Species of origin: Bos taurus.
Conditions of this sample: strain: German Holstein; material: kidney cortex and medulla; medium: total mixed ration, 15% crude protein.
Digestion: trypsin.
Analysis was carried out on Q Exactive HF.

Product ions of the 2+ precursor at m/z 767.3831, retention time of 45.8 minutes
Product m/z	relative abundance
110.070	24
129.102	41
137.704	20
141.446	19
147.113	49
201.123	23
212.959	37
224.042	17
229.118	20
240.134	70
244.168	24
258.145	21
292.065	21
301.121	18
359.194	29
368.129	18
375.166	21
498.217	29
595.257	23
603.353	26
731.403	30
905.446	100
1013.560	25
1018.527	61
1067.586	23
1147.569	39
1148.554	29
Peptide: GSIEELC[Propionamide]QNQTIK
Match confidence: 99%
Modified residues: propionamide on C7 | Molecular formula: C63H108N18O24S | Monoisotopic mass: 1532.7505 Da | Precursor mass error: +0.8 ppm | Matched intensity: 57% | Bonds covered: 7 of 12 | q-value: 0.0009 | Source protein: Long-chain-fatty-acid--CoA ligase (ACSL5, A0AAA9U1A1) | Observed mass: 1532.752 Da
Peak assignments: 147.113 = y1, 603.353 = y5, 731.403 = y6, 905.446 = y7, 1018.527 = y8, 1147.569 = y9, 258.145 = b3, 129.102 = y1-H2O, 240.134 = b3-H2O, 498.217 = b5-H2O, 201.123 = SI internal